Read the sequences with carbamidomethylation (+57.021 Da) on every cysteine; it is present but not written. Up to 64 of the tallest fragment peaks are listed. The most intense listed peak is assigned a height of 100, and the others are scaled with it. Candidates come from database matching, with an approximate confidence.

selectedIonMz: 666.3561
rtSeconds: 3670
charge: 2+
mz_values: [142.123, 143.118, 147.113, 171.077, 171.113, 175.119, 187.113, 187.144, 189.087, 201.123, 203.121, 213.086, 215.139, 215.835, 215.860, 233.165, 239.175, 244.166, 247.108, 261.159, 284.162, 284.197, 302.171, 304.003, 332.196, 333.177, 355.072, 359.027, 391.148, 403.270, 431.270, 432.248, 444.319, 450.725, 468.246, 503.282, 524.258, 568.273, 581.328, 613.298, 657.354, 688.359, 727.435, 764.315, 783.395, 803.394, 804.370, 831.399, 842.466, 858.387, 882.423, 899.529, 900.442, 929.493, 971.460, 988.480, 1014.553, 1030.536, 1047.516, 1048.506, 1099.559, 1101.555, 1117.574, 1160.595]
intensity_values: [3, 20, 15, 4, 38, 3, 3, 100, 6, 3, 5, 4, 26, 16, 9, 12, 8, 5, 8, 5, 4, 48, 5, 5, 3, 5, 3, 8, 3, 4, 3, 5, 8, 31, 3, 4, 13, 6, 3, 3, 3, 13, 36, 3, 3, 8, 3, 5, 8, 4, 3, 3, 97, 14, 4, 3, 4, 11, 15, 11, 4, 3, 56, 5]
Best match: TISTSDPADALIK
Conf.: firm
Could also be: none in contention
Molecular formula: C57H98N14O22
Precursor mass error: -0.3 ppm
Intensity explained: 38%
Taxon: Bos taurus
Precursor neutral mass: 1330.698 Da
Peak identities: 147.113 is y_1; 444.319 is y_4; 727.435 is y_7; 842.466 is y_8; 929.493 is y_9; 1030.536 is y_10; 1117.574 is y_11; 215.139 is b_2; 302.171 is b_3; 1099.559 is y_11-H2O; 284.162 is b_3-H2O; 187.144 is a_2; 657.354 is p-H2O²⁺; 391.148 is internal-STSD; 468.246 is internal-PADAL; 581.328 is internal-PADALI
Likely interfering peptide: AVLFPDGQAVGEK (2+), giving 171.113 is b_2; 284.197 is b_3; 333.177 is y_3; 432.248 is y_4; 503.282 is y_5; 688.359 is y_7; 803.394 is y_8; 900.442 is y_9; 1047.516 is y_10; 1160.595 is y_11

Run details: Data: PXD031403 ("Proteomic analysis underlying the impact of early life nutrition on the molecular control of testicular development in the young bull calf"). The sample derives from Bos taurus. Recorded for this sample: material: testes parenchyma. Peptides were produced with trypsin as the protease. Instrument: Q Exactive, HCD.